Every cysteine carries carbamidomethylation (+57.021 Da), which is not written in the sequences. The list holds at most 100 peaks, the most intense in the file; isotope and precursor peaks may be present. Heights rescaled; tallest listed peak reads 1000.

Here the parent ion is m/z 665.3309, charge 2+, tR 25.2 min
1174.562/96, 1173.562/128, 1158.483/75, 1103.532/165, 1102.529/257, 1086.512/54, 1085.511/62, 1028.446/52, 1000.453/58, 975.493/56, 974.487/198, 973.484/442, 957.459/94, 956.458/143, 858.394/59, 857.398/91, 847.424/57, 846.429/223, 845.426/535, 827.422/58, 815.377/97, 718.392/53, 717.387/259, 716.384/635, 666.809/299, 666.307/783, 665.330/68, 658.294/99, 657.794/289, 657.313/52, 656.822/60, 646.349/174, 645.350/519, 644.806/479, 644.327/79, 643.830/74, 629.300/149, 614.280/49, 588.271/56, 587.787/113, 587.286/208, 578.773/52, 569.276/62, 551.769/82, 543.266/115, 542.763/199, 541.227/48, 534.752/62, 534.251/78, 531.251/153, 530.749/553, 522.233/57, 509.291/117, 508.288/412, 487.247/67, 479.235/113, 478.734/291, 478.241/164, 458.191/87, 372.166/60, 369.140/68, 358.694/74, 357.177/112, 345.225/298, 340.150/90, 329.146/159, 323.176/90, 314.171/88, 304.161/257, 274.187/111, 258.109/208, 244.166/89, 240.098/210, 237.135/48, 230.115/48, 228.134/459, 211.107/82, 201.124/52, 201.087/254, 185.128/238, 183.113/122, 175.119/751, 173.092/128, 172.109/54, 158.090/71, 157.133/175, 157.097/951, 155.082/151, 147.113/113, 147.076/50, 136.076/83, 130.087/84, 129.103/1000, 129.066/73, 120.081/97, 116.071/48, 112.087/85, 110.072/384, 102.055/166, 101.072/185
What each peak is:
  175.119 y1+ +R
  274.187 y2+ +V
  345.225 y3+ +A
  508.288 y4+ +Y
  645.350 y5+ +H
  323.176 y5++
  716.384 y6+ +A
  358.694 y6++
  845.426 y7+ +E
  973.484 y8+ +Q
  487.247 y8++
  1102.529 y9+ +E
  551.769 y9++
  1173.562 y10+ +A
  587.286 y10++
  157.097 b1+ +[Carbamyl]-L
  228.134 b2+ +A
  357.177 b3+ +E
  614.280 b5+ +QE
  158.090 y1-NH3+
  827.422 y7-H2O+
  956.458 y8-NH3+
  478.241 y8-H2O++
  478.734 y8-NH3++
  1085.511 y9-NH3+
  542.763 y9-H2O++
  578.773 y10-NH3++
  569.276 b10-H2O++
  129.103 a1+
  656.822 precursor-NH3++
  665.330 precursor++
  173.092 internal-AE-CO
  201.087 internal-AE
  230.115 internal-EQ-CO
  240.098 internal-EQ-H2O
  258.109 internal-EQ
  329.146 internal-AEQ
  372.166 internal-AHY
  458.191 internal-AEQE
  101.072 imm(Q)
  102.055 imm(E)
  110.072 imm(H)
  112.087 imm(R-NH3)
  136.076 imm(Y)
  479.235 y8-NH3++ iso1
  509.291 y4+ iso1
  543.266 y9-H2O++ iso1
  587.787 y10++ iso1
  646.349 y5+ iso1
  717.387 y6+ iso1
  718.392 y6+ iso2
  846.429 y7+ iso1
  847.424 y7+ iso2
  957.459 y8-NH3+ iso1
  974.487 y8+ iso1
  975.493 y8+ iso2
  1086.512 y9-NH3+ iso1
  1103.532 y9+ iso1
  1174.562 y10+ iso1
Putative IDs:
1. [Carbamyl]-LAEQEAHYAVR - 99%
PTMs: carbamylation on the N-terminus; Elemental formula: C57H88N18O19; Calculated mass: 1328.6473 Da; Mass error: -0.0 ppm; Protein match: GTPase IMAP family member 4 (GIMAP4, Q9NUV9); Species: Homo sapiens; Observed mass: 1328.647 Da; Order not shown by the fragments: none

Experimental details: Taxon: Homo sapiens. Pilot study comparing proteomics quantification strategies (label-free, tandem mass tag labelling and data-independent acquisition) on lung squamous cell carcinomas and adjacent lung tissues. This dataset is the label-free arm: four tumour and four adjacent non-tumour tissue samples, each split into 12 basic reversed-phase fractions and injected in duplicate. Sample conditions: material: lung tissue; clinical group: lung squamous cell carcinoma tumor; method: label-free LC-MS/MS, Q Exactive, basic reversed-phase fractionation; fraction: bRPLC fraction 02. Protease for the digest: trypsin. Fragmentation | HCD.